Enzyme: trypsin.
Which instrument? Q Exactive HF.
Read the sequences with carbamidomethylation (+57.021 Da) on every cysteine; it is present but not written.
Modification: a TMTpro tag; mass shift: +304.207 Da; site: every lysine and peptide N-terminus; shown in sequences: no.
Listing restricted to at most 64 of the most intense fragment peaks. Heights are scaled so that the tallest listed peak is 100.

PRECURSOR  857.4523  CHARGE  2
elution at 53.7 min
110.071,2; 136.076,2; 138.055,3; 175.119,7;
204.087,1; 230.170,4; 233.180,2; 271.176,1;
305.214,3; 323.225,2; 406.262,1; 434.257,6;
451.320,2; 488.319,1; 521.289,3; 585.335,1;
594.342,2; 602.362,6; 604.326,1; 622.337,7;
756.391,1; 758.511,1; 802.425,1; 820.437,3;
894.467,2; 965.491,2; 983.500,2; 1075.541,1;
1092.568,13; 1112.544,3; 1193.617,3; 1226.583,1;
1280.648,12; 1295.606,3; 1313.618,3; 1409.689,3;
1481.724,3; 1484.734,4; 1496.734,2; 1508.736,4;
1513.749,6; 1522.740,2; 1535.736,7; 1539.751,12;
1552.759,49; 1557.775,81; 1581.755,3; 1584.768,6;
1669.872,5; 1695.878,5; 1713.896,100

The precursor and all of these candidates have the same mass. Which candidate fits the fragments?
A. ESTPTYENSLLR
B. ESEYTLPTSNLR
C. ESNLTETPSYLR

It's A: ESTPTYENSLLR.

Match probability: 0.99
Fragment assignments: immonium Y 136.076, y1 175.119, y2-NH3 271.176, tag ion 305.214, a1 406.262, b1 434.257, y4 488.319, b2 521.289, y5-NH3 585.335, a3 594.342, y5 602.362, b3-H2O 604.326, b3 622.337, b5-H2O 802.425, b5 820.437, y7 894.467, b6-H2O 965.491, b6 983.500, y9-NH3 1075.541, y9 1092.568, b7 1112.544, y10 1193.617, b8 1226.583, y11 1280.648, b9-H2O 1295.606, b9 1313.618, precursor 1713.896